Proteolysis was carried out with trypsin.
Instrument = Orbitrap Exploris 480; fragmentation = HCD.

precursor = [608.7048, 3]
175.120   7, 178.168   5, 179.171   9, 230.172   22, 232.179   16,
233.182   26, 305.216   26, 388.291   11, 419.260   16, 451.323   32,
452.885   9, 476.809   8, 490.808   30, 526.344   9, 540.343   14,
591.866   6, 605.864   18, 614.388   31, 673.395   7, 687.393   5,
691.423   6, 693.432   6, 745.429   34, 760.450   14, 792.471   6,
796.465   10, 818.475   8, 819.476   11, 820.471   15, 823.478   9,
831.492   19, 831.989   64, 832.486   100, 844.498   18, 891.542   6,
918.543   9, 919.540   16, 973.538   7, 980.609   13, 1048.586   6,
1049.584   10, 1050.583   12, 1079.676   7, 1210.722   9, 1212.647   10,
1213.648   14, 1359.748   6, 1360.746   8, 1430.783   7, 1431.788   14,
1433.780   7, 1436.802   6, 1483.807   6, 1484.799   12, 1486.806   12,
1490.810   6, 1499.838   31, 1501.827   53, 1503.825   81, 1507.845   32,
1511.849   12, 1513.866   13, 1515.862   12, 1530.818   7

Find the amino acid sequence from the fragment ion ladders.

Precursor m/z 608.7048 at 3+ works out to 1823.093 Da neutral mass.

Stepping through the y ions from the C-terminus, beginning from water plus a proton (19.018):
y1 451.323: +432.305 = K(+304.21)
y2 614.388: +163.065 = Y
y3 745.429: +131.041 = M
y4 844.498: +99.069 = V
y5 973.538: +129.040 = E
From the final y ion to the whole peptide (MH+): 850.56 = a gap that may be K(+304.21) + N, after taking off the terminal +304.21 (this step gives no order)

b series, reading in from the N-terminus, initial value a proton (1.007):
b1 419.260: +418.253 = N with the terminal +304.21
b3 980.609: +561.349 = a gap that may be E + K(+304.21) (this step gives no order)
b4 1079.676: +99.067 = V
b5 1210.722: +131.046 = M
What remains between the final b ion and the whole peptide (MH+, less water)? 595.37 = a gap that may be K(+304.21) + Y (this step gives no order)

The complement of y 973.538 lies 432.31 from b 419.260: K(+304.21)

The matched peptide reads (+304.21)-NK(+304.21)EVMYK(+304.21) and has a calculated mass of 1823.080 Da.

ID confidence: 0.99
Interpreted peaks: 745.429 (y3), 451.323 (y1), 614.388 (y2), 490.808 (b3^2+), 305.216 (whole tag), 844.498 (y4), 605.864 (b5^2+), 419.260 (b1), 540.343 (b4^2+), 980.609 (b3), 1210.722 (b5), 973.538 (y5), 1079.676 (b4), 792.471 (int K(+304.21)EVM), 687.393 (b6^2+)